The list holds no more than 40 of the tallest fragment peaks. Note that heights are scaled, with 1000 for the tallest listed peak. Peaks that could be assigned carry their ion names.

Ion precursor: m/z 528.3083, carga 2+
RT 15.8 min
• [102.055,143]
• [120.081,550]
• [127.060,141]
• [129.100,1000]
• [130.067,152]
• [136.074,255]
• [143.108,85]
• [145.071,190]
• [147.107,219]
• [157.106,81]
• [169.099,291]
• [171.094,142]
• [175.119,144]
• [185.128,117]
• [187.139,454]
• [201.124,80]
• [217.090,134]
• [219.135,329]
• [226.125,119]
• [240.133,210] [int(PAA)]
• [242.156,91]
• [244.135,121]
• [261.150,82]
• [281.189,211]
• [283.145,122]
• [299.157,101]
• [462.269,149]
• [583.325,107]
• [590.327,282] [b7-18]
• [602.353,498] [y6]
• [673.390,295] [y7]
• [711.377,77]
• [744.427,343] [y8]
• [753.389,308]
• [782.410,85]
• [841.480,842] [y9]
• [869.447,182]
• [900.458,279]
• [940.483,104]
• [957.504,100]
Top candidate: TLPAAPGSLTK
ID confidence: high
Mods: none | Elemental formula: C47H82N12O15 | Calculated mass: 1054.6023 Da | Explained intensity: 27% | Specificity: one end was not made by the enzyme | Residues whose order the peaks leave open: T1-L2, P6-K11

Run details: Digestion: trypsin.